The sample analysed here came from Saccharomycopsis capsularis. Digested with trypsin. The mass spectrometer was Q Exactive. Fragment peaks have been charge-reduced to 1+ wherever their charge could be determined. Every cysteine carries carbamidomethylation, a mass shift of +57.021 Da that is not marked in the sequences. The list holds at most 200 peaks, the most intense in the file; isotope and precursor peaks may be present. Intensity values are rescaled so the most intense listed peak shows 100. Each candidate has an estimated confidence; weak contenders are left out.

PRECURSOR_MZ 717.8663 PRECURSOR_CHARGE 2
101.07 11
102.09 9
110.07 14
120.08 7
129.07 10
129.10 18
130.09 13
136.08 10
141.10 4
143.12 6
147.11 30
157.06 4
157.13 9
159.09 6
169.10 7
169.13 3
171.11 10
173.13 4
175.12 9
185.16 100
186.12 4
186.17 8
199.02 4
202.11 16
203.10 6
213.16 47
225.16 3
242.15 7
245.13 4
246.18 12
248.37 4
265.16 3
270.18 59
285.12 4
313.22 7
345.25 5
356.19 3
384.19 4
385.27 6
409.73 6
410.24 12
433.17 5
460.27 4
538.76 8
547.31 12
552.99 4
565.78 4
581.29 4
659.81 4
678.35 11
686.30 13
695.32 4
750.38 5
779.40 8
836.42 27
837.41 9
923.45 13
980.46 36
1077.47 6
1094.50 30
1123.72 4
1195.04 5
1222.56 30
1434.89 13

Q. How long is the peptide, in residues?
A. A total of 15 residues.

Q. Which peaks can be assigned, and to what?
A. internal-GA-CO = 101.07; internal-GA = 129.07; y1-H2O = 129.10; y1-NH3 = 130.09; internal-LG-CO = 143.12; y1 = 147.11; internal-LG = 171.11; a2 = 185.16; a2 iso1 = 186.17; b2 = 213.16; internal-LGA = 242.15; y2 = 246.18; b3 = 270.18; y3 = 345.25; internal-LGAN = 356.19; y4 = 460.27; y11-H2O++ = 538.76; y5 = 547.31; y14-NH3++ = 659.81; y6 = 678.35; y7 = 779.40; y8 = 836.42; y9 = 923.45; y10 = 980.46; y11-NH3 = 1077.47; y11 = 1094.50; y13 = 1222.56

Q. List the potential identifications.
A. VLGANGSGTMSDVVK (firm, 99%)

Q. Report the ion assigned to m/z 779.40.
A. m/z 779.40 is due to y7, that is, the last 7 residues (TMSDVVK), charge 1+.

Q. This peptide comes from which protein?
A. Proteinase B (DASC09_062300, A0AAV5QW03, Saccharomycopsis crataegensis), residues 291 to 305.

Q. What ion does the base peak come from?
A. The ion a2 gives the peak at m/z 185.16; it corresponds to the first 2 residues (VL), charge 1+, minus CO.

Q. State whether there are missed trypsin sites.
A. No missed cleavages.